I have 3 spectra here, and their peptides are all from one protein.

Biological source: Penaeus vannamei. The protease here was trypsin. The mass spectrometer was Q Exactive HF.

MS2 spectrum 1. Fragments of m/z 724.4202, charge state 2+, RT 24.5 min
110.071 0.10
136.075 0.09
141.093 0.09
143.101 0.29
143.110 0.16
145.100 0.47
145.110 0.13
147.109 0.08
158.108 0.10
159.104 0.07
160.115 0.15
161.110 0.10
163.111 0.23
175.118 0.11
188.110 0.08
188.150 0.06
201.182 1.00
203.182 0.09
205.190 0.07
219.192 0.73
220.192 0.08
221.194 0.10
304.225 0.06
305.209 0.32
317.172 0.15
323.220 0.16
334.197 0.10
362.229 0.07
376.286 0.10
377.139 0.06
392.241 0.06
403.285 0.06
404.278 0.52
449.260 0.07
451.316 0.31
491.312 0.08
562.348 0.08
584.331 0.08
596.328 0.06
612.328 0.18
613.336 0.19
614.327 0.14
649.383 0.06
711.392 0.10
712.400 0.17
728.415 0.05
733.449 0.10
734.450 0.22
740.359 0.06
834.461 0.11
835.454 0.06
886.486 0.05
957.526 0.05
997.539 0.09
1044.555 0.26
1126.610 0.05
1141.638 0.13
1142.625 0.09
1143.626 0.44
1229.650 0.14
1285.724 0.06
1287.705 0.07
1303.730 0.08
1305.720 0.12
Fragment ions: imm(Y) = 136.075; tag ion = 305.209; a1 = 376.286; b1 = 404.278; y1 = 451.316; b2 = 491.312; b3 = 562.348; b4 = 649.383; y3-17 = 711.392; y3 = 728.415; b6 = 834.461; y5 = 886.486; y6 = 957.526; b7 = 997.539; y7 = 1044.555
Putative peptide: [+304.2054]-VSASANYK[+304.2054]
Posterior probability: 99%

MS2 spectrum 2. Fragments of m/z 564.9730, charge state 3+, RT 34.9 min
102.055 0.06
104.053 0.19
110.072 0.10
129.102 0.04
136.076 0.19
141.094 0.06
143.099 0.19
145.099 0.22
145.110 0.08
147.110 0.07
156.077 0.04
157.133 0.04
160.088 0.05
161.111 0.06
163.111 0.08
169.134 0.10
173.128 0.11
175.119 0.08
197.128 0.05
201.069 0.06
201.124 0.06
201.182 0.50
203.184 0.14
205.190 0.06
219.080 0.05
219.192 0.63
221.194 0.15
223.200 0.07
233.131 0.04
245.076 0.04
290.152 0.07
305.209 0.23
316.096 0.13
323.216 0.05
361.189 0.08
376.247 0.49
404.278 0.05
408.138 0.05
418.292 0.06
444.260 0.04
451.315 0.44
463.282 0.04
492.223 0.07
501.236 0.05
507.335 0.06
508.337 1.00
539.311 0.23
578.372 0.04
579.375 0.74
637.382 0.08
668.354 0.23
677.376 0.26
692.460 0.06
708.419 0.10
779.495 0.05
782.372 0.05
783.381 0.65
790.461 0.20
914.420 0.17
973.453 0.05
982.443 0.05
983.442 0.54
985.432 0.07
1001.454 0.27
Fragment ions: imm(E) = 102.055; imm(M) = 104.053; imm(Y) = 136.076; internal SI-28 = 173.128; internal MS-18 = 201.069; internal SI = 201.124; internal MS = 219.080; internal ED = 245.076; tag ion = 305.209; b1 = 376.247; internal YED = 408.138; y1 = 451.315; y2 = 508.337; b2 = 539.311; y3 = 579.375; b3 = 668.354; y4 = 692.460; y5 = 779.495; b4 = 783.381; b5 = 914.420; a6 = 973.453; b6-18 = 983.442; b6 = 1001.454
Putative peptide: [+304.2054]-AYEDMSIAGK[+304.2054]
Posterior probability: 99%

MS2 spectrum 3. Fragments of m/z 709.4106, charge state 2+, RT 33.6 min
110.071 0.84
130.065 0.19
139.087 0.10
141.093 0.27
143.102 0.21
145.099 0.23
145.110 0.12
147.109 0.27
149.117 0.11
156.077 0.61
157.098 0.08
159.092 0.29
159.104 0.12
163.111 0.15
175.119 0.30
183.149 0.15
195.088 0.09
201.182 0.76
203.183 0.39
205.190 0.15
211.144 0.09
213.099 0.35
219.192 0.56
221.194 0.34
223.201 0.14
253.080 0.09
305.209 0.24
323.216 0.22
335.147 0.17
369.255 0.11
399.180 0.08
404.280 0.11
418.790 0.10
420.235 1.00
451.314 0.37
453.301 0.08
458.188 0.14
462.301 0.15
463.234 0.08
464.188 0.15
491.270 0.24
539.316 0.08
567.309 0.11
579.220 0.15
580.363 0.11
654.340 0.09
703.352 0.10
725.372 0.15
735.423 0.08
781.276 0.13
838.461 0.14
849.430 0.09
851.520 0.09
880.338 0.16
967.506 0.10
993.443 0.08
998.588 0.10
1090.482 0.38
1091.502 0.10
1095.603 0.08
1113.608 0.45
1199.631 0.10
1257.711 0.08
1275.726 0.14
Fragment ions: b1 = 420.235; y1 = 451.314; a2 = 539.316; b2 = 567.309; y2 = 580.363; b3 = 654.340; b4 = 725.372; b5 = 838.461; y5 = 851.520; b6 = 967.506; y6 = 998.588
Putative peptide: [+304.2054]-DFSAIEK[+304.2054]
Posterior probability: 98%

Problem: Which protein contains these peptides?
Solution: ADP-ribosylation factor GTPase-activating protein 2 (C7M84_014184, A0A3R7MR04).

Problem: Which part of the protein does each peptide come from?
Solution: DFSAIEK (242-248), AYEDMSIAGK (280-289), VSASANYK (435-442).

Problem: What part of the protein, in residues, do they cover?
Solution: covered=25; length=549 residues; coverage=5%